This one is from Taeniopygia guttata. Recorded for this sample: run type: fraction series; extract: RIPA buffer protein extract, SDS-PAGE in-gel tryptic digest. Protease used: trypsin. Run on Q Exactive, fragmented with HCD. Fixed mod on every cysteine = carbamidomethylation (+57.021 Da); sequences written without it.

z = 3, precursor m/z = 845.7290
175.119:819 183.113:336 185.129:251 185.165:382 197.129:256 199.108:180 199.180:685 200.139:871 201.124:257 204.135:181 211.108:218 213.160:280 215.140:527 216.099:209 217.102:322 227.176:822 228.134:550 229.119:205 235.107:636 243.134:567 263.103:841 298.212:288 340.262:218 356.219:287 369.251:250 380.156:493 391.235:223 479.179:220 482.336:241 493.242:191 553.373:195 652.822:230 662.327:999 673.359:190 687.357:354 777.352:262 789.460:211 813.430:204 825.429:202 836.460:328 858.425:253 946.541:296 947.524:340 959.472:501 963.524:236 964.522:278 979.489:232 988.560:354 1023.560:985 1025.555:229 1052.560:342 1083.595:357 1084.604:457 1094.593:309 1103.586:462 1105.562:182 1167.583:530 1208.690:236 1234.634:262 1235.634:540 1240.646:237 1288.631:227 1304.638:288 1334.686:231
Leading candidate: FDTDVELTYFHN[+0.9840]GGILNYM[+15.9949]IR
Probability correct: 0.90
Molecular formula: C115H167N27O36S
Precursor error: -5.4 ppm
Explained intensity: 24%
Cleavages seen: 9 of 20
Order taken from the database: F1-D2, T3-D4, E6-L7, T8-F10, G13-I15, L16-I20
Fragment ions:
175.119 y1
825.429 y6
1052.560 y9
1167.583 y10
1304.638 y11
652.822 y11²⁺
858.425 y14²⁺
979.489 y16²⁺
263.103 b2
479.179 b4
988.560 y9-CH4SO
1103.586 y10-CH4SO
1240.646 y11-CH4SO
235.107 a2